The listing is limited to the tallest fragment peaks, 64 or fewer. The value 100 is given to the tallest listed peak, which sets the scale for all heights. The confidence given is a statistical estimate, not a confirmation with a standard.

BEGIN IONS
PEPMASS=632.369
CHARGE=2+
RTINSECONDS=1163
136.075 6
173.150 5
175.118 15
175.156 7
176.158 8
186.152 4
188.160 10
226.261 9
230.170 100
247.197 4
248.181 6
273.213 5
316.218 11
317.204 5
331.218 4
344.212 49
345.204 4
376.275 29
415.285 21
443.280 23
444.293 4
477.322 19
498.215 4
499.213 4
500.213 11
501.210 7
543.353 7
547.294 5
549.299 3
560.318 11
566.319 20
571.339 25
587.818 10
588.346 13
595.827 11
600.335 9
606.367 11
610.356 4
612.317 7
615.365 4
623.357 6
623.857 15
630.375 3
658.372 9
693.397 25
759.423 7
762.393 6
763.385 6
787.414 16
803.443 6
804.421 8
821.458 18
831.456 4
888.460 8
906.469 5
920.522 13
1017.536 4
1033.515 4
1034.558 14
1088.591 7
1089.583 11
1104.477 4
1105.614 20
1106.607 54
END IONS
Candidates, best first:
#1 (+229.16)-NVQSETK(+229.16) (confident, 99%)
Share of listed intensity explained: 54% | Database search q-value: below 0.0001 | Protein match: Helicase-like transcription factor (HLTF, Q14527) | Protein positions: 418-424 | Species: Homo sapiens | Neutral mass: 1262.723 Da
Identified fragments: 230.170 is cleaved tag | 316.218 is a1 | 344.212 is b1 | 376.275 is y1 | 415.285 is a2 | 443.280 is b2 | 477.322 is y2 | 571.339 is b3 | 606.367 is y3 | 623.357 is p-H2O^2+ | 623.857 is p-NH3^2+ | 630.375 is a4 | 658.372 is b4 | 693.397 is y4 | 759.423 is a5 | 787.414 is b5 | 803.443 is y5-H2O | 804.421 is y5-NH3 | 821.458 is y5 | 888.460 is b6 | 920.522 is y6

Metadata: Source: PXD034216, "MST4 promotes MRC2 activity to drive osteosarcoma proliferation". Sample origin: Homo sapiens. For digestion, trypsin was used. Setup: Orbitrap Fusion, HCD.